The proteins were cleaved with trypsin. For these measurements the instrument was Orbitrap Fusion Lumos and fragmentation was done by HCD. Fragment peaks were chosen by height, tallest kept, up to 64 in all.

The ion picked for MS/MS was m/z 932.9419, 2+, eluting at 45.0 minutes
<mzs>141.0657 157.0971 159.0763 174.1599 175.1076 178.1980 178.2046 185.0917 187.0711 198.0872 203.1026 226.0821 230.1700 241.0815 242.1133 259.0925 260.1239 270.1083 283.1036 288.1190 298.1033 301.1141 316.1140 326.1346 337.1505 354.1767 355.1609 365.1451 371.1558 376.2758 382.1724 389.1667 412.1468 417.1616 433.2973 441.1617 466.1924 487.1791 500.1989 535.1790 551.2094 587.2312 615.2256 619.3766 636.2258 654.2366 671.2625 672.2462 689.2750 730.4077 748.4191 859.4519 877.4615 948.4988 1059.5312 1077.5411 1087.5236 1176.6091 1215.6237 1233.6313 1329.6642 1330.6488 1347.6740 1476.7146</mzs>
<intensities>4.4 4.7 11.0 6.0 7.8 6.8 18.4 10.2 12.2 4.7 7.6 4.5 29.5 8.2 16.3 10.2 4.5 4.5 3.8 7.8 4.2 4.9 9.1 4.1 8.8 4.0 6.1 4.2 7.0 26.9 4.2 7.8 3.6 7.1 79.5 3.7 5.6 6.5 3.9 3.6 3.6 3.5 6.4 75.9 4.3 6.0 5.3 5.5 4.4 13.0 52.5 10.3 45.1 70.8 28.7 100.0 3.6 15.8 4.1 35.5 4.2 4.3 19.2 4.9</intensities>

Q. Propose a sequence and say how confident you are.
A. TTGEENGVEAEEWGK[+229.1629] 99%

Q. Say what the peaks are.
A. {"y7": 1077.5411, "y2": 433.2973, "y3": 619.3766, "y6": 948.4988, "y4": 748.4191, "y5": 877.4615, "y9": 1233.6313, "tag ion": 230.1700, "y7-18": 1059.5312, "y1": 376.2758, "y10": 1347.6740, "b3-18": 242.1133, "y8": 1176.6091, "y4-18": 730.4077, "int(GE)": 187.0711, "int(TG)": 159.0763, "y5-18": 859.4519, "int(EE)": 259.0925, "b2-18": 185.0917, "int(GEE)": 316.1140, "int(EE-18)": 241.0815, "b4": 389.1667, "a2": 175.1076, "int(TGE)": 288.1190, "b2": 203.1026, "int(TGEE)": 417.1616, "b4-18": 371.1558, "b6-17": 615.2256, "b7-17": 672.2462, "b7-18": 671.2625, "int(ENG)": 301.1141, "y11": 1476.7146, "int(GV)": 157.0971, "int(TGE-18)": 270.1083, "b3": 260.1239, "b7": 689.2750, "int(TG-18)": 141.0657, "y10-17": 1330.6488, "y10-18": 1329.6642, "int(GEE-18)": 298.1033, "y9-18": 1215.6237, "b5-18": 500.1989, "int(ENG-18)": 283.1036}